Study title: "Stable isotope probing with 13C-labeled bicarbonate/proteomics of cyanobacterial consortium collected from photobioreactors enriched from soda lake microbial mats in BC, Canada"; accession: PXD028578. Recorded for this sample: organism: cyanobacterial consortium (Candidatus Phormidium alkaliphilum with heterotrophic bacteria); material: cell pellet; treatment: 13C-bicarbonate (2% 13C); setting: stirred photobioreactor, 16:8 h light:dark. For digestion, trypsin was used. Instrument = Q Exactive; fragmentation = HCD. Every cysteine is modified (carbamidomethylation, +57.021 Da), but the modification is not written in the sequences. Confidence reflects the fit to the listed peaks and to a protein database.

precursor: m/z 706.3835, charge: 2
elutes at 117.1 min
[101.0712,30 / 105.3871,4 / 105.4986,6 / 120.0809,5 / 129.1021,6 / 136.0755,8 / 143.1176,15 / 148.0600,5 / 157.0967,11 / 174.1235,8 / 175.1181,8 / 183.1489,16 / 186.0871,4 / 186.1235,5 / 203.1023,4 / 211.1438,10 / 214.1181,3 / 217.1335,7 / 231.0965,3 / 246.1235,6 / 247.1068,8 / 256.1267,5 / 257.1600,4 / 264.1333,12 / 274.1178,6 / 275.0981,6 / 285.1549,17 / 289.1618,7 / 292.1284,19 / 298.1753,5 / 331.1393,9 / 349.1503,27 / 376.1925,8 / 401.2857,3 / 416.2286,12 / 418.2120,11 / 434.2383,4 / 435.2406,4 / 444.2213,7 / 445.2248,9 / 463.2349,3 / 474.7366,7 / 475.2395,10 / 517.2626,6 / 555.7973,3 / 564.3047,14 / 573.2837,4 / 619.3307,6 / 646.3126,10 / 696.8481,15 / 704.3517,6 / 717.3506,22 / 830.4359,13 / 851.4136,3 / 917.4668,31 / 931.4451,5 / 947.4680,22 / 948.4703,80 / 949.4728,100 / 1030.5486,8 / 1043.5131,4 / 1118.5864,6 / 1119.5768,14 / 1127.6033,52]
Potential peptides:
1) VGQPLSLAEVENR	99%
Modified residues: none; Formula: C60H102N18O21; Calculated mass: 1410.7467 Da; Mass error: +4.1 ppm; Backbone bonds with an ion: 9 of 12; Measured neutral mass: 1410.752 Da
Labelled peaks:
[101.0712,30 [immonium Q] / 105.3871,4 [?] / 105.4986,6 [?] / 120.0809,5 [?] / 129.1021,6 [a2] / 136.0755,8 [?] / 143.1176,15 [?] / 148.0600,5 [?] / 157.0967,11 [b2] / 174.1235,8 [?] / 175.1181,8 [y1] / 183.1489,16 [?] / 186.0871,4 [?] / 186.1235,5 [?] / 203.1023,4 [?] / 211.1438,10 [?] / 214.1181,3 [?] / 217.1335,7 [?] / 231.0965,3 [?] / 246.1235,6 [?] / 247.1068,8 [?] / 256.1267,5 [?] / 257.1600,4 [a3] / 264.1333,12 [?] / 274.1178,6 [?] / 275.0981,6 [?] / 285.1549,17 [b3] / 289.1618,7 [y2] / 292.1284,19 [?] / 298.1753,5 [int. PLS] / 331.1393,9 [?] / 349.1503,27 [?] / 376.1925,8 [?] / 401.2857,3 [?] / 416.2286,12 [?] / 418.2120,11 [?] / 434.2383,4 [?] / 435.2406,4 [?] / 444.2213,7 [?] / 445.2248,9 [?] / 463.2349,3 [?] / 474.7366,7 [?] / 475.2395,10 [?] / 517.2626,6 [?] / 555.7973,3 [y10-NH3 2+] / 564.3047,14 [y10 2+] / 573.2837,4 [?] / 619.3307,6 [y11-H2O 2+] / 646.3126,10 [y5] / 696.8481,15 [?] / 704.3517,6 [?] / 717.3506,22 [y6] / 830.4359,13 [y7] / 851.4136,3 [?] / 917.4668,31 [y8] / 931.4451,5 [?] / 947.4680,22 [?] / 948.4703,80 [?] / 949.4728,100 [?] / 1030.5486,8 [y9] / 1043.5131,4 [?] / 1118.5864,6 [?] / 1119.5768,14 [?] / 1127.6033,52 [y10]]